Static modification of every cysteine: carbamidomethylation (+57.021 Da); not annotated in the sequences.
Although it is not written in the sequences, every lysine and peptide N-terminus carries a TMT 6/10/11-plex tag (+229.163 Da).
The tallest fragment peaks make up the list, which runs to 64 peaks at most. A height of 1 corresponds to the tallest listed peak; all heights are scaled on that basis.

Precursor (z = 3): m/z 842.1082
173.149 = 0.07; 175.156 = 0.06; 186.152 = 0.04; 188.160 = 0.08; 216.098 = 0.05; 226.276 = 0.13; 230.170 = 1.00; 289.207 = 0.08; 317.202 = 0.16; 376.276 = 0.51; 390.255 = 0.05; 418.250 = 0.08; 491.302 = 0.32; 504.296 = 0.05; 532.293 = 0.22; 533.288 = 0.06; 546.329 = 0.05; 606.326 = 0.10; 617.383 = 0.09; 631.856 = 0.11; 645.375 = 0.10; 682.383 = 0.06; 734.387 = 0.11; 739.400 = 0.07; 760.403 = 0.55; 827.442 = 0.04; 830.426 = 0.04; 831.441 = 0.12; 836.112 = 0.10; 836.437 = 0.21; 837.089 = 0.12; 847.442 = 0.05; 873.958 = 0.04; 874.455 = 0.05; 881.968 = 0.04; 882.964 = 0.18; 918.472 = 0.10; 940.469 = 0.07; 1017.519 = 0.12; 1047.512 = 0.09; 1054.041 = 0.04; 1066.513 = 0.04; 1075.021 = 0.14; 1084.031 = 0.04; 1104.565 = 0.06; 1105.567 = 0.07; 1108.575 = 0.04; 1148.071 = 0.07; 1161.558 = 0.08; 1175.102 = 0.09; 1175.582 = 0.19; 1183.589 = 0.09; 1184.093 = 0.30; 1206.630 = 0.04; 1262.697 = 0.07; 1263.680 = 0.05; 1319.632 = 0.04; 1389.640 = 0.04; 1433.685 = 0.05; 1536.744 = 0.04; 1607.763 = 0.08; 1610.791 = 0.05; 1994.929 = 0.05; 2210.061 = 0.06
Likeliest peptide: STNLDASENTGNKQDDK, 99%
Chemical formula: C95[13C]12H177N26[15N]3O40 | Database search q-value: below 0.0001 | Observed mass: 2523.303 Da | Order not shown by the fragments: none
Interpreted peaks: 376.28 (y1); 491.30 (y2); 606.33 (y3); 734.39 (y4); 546.33 (y5^2); 1262.70 (y7); 631.86 (y7^2); 682.38 (y8^2); 739.40 (y9^2); 847.44 (y11^2); 882.96 (y12^2); 940.47 (y13^2); 1054.04 (y15^2); 1104.57 (y16^2); 317.20 (b1); 418.25 (b2); 532.29 (b3); 645.38 (b4); 760.40 (b5); 831.44 (b6); 918.47 (b7); 1047.51 (b8); 1161.56 (b9); 1319.63 (b11); 1433.69 (b12); 1017.52 (b15^2); 1075.02 (b16^2); 873.96 (y12-H2O^2); 874.46 (y12-NH3^2); 1066.51 (b16-NH3^2); 289.21 (a1); 390.26 (a2); 504.30 (a3); 617.38 (a4); 836.11 (precursor-H2O^3); 836.44 (precursor-NH3^3); 216.10 (internal TN); 230.17 (intact tag)

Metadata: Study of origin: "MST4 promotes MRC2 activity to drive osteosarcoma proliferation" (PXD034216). The biological material was derived from Homo sapiens. The sample: strain: SaOS-2; material: osteosarcoma cells; tmt mix: MST4 overexpression and empty vector control, three replicates each. Cleavage enzyme: trypsin. Fragmentation by HCD; spectra measured on Orbitrap Fusion.